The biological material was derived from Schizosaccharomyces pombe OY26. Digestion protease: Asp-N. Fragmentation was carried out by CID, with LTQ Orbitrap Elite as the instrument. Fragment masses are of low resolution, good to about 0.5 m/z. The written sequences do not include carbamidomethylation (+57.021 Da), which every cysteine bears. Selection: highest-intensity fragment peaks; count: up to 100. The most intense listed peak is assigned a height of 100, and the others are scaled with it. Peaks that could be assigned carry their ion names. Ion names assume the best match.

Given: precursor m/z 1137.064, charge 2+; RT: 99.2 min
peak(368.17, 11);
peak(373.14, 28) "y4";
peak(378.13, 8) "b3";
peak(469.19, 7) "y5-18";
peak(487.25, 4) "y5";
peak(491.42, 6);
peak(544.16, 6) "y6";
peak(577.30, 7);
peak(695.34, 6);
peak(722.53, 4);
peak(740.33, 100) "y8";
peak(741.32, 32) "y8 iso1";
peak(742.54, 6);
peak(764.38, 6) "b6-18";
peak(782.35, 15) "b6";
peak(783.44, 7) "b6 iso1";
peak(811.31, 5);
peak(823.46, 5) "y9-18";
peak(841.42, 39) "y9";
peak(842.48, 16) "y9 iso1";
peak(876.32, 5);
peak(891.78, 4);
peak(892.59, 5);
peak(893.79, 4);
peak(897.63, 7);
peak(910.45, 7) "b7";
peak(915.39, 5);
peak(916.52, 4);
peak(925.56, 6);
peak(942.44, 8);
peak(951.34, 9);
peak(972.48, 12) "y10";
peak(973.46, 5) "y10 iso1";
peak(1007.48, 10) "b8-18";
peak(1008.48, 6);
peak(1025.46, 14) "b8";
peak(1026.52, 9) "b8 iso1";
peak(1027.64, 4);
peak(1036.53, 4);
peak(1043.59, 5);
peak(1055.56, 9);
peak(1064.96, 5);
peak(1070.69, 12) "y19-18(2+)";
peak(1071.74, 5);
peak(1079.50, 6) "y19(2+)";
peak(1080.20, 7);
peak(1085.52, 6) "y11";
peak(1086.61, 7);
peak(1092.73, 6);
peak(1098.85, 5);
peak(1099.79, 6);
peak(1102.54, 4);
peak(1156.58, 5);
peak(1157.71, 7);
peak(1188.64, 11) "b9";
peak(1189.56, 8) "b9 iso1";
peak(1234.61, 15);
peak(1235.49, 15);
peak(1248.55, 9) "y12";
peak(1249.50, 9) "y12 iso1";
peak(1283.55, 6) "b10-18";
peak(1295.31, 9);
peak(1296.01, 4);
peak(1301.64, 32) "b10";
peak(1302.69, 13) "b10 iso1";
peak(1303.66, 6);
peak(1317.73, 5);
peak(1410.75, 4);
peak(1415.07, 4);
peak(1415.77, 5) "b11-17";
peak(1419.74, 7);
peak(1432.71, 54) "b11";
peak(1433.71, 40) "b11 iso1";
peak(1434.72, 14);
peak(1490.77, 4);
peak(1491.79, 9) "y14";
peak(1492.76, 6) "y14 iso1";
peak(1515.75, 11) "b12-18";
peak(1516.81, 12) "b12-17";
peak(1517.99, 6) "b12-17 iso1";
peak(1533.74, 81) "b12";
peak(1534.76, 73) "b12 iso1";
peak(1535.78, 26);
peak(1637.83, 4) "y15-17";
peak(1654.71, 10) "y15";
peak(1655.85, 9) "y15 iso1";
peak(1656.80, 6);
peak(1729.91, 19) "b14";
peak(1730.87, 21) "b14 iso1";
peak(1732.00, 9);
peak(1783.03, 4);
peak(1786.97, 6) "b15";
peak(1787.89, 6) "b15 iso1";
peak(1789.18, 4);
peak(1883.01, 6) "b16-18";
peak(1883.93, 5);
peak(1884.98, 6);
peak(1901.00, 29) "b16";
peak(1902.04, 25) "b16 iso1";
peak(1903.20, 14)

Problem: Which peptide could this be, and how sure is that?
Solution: DYVLKYKDYLMTPVGNPEGA (99%)

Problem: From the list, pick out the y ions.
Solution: y4, y5, y6, y8, y9, y10, y11, y12, y14, y15 and y19.